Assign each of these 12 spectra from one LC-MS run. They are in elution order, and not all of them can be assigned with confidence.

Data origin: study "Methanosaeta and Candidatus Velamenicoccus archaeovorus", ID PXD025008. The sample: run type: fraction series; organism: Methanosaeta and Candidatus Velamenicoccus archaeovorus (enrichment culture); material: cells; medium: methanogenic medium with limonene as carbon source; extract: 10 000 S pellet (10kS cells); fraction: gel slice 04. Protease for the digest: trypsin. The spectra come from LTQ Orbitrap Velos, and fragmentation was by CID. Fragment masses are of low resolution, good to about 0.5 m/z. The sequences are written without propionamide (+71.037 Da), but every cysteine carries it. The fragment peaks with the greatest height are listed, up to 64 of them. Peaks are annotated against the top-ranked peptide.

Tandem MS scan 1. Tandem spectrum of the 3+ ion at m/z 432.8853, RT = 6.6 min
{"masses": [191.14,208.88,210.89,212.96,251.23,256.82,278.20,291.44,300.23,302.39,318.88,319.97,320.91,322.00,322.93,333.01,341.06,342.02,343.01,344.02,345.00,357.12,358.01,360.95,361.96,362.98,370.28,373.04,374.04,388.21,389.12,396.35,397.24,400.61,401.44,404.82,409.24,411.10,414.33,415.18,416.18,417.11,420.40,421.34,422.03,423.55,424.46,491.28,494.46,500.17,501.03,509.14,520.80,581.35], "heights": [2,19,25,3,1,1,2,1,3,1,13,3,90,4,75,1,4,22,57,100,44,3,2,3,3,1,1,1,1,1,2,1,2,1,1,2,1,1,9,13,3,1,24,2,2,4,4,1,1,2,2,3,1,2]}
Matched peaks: no assignments
Candidate peptides: no reliable match

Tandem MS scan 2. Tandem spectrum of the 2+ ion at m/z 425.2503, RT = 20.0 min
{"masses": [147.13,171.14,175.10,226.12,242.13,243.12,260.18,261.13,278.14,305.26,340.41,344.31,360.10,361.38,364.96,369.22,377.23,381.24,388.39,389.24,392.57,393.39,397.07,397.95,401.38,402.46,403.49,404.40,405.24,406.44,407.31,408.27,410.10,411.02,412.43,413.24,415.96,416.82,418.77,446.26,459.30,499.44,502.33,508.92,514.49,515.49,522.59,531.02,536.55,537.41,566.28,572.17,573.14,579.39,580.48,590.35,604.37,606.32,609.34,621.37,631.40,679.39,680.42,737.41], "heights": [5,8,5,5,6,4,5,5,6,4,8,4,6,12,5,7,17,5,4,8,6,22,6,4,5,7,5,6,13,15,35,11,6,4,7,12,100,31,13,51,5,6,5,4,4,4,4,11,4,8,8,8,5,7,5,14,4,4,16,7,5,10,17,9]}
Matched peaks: no assignments
Candidate peptides: no reliable match

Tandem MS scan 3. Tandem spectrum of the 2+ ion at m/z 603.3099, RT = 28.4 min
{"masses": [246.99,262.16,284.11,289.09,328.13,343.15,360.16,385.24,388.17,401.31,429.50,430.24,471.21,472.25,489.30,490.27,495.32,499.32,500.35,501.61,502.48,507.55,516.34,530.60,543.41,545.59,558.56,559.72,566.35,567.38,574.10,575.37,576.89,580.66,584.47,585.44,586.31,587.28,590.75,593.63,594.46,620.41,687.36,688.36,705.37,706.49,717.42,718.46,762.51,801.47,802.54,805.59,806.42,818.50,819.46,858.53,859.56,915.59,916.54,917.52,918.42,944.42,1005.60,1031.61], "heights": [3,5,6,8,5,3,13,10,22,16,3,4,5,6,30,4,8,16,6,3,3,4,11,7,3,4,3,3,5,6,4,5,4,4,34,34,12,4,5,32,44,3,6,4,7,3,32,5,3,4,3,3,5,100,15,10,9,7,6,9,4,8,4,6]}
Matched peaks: 388.17 = y3, 489.30 = b4-NH3, 490.27 = b4-NH3 13C, 499.32 = y4-NH3, 500.35 = y4-NH3 13C, 516.34 = y4, 594.46 = parent-H2O 2+, 801.47 = b7-NH3, 818.50 = b7, 819.46 = b7 13C, 915.59 = b8-NH3
Candidate peptides:
  CLSMALQNVR (prob. 0.20)
  YEKPGDEVLR (prob. 0.05)
More than one peptide fits the precursor and some of the fragments.

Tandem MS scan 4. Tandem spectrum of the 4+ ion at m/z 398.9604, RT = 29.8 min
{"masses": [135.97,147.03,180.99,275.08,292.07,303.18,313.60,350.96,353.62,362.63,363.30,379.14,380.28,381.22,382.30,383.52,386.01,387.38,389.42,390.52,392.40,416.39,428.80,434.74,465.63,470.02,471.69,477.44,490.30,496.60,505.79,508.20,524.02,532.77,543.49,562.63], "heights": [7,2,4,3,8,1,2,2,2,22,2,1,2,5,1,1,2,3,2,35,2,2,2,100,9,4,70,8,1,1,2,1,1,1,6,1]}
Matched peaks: 275.08 = b2-NH3, 292.07 = b2, 362.63 = y9 3+, 416.39 = y3, 434.74 = y11 3+, 470.02 = y8 2+, 477.44 = y12 3+, 543.49 = y9 2+
Candidate peptides:
  YQSEFHGTNLLKR (prob. 0.85)

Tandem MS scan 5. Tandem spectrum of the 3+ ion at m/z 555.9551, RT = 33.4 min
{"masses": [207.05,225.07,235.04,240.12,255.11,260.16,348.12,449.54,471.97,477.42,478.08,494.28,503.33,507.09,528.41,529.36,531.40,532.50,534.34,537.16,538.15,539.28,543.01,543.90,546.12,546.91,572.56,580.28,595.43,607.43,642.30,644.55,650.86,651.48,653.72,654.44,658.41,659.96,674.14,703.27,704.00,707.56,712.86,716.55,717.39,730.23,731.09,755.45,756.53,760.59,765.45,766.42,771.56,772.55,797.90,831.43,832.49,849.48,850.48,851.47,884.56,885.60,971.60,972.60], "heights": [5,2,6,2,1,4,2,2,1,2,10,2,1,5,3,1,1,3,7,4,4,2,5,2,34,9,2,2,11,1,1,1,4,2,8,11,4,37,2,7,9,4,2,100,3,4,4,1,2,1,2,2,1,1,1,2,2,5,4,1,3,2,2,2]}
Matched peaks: 207.05 = a2, 235.04 = b2, 478.08 = y13 3+, 546.12 = b5-H2O, 595.43 = y11 2+, 650.86 = y12-H2O 2+, 654.44 = b12 2+, 659.96 = y12 2+, 716.55 = y13 2+
Candidate peptides:
  AYIESGTYHTSPLVK (prob. 0.90)

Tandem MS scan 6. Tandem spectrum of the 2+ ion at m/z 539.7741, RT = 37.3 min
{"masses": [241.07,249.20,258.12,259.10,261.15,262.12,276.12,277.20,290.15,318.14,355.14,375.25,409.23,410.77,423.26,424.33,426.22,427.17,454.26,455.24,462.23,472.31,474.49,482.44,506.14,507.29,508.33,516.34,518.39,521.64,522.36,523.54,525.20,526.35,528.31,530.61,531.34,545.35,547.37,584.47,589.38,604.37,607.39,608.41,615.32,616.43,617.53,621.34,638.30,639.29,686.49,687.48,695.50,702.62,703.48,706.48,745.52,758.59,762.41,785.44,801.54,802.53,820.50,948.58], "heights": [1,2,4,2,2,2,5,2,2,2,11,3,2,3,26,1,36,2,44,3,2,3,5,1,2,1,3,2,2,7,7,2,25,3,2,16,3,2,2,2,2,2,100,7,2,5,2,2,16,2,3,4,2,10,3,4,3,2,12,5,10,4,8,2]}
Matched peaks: 258.12 = y2-H2O, 276.12 = y2, 355.14 = b3-H2O, 410.77 = y7 2+, 423.26 = y3, 424.33 = y3 13C, 454.26 = b4-H2O, 472.31 = b4, 525.20 = b5-H2O, 530.61 = parent-H2O 2+, 589.38 = y5-H2O, 607.39 = y5, 608.41 = y5 13C, 638.30 = b6-H2O, 706.48 = y6, 785.44 = b7-H2O, 820.50 = y7
Candidate peptides:
  EENVALFEK (prob. 0.90)

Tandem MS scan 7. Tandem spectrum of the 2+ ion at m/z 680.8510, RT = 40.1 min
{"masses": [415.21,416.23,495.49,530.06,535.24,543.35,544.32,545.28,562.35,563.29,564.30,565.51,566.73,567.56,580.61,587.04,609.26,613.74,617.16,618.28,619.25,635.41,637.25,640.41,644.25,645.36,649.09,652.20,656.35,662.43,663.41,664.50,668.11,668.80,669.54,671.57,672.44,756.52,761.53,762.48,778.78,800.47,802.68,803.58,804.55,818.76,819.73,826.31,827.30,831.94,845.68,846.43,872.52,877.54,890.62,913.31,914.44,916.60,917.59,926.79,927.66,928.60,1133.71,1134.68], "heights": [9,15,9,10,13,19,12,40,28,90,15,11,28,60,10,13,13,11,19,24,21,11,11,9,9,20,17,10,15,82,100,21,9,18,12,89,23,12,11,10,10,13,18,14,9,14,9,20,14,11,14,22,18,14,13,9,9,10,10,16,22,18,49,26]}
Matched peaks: no assignments
Candidate peptides: no reliable match

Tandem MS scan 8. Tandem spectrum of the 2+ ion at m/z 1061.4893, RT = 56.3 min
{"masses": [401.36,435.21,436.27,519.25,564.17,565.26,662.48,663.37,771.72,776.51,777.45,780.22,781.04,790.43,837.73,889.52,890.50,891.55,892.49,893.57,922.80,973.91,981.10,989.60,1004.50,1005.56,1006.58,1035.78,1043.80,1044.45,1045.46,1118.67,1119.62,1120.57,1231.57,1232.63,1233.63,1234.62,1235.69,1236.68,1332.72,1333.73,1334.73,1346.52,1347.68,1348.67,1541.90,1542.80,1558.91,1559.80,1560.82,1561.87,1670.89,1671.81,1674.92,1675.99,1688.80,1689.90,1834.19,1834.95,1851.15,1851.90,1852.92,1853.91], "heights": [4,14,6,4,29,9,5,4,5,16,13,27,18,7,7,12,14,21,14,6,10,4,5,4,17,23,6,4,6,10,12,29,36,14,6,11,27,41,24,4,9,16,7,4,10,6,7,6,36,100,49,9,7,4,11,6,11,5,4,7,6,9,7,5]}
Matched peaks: no assignments
Candidate peptides: unidentified

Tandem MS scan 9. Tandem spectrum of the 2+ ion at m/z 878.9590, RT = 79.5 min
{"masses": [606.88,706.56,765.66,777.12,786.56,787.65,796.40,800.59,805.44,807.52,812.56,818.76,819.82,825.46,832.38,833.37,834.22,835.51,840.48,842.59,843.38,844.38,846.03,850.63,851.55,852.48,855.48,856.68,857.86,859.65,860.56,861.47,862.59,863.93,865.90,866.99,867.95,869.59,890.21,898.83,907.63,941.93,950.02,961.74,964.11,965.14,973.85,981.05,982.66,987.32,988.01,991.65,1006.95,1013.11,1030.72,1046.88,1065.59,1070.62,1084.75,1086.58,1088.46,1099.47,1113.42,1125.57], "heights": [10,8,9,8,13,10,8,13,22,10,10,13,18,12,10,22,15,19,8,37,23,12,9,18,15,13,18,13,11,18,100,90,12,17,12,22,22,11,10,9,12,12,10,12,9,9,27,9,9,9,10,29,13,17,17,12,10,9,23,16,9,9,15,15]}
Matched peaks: no assignments
Candidate peptides: unidentified

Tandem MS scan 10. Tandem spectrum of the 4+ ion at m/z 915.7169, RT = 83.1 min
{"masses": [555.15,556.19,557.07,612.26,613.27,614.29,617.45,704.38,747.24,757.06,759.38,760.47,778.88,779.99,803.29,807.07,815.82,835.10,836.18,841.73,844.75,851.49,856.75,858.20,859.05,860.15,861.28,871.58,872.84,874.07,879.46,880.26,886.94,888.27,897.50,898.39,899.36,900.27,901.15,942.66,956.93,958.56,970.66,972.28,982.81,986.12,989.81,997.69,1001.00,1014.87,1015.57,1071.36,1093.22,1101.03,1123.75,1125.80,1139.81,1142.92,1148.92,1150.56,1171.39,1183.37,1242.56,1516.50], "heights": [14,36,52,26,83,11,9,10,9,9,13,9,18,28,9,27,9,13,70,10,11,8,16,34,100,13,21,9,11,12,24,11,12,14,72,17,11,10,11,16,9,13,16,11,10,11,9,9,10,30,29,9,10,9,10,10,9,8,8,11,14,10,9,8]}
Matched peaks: no assignments
Candidate peptides: unknown

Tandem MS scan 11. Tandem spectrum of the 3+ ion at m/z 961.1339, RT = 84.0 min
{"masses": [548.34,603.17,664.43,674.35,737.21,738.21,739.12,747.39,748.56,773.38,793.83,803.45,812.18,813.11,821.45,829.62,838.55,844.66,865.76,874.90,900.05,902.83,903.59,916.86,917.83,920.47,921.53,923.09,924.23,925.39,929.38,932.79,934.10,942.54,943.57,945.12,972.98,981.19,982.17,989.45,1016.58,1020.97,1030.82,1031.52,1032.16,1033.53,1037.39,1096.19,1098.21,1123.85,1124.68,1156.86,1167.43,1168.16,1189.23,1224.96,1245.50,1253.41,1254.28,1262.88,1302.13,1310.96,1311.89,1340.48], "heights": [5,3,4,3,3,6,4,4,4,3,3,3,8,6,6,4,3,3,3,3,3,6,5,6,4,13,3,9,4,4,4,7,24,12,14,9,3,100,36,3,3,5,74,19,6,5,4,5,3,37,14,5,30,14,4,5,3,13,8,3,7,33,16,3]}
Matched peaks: no assignments
Candidate peptides: no confident match

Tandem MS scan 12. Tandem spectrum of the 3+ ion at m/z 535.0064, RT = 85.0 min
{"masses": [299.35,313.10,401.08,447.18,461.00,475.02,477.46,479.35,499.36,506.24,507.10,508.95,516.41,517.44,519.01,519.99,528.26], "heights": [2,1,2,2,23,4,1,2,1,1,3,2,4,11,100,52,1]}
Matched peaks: no assignments
Candidate peptides: unknown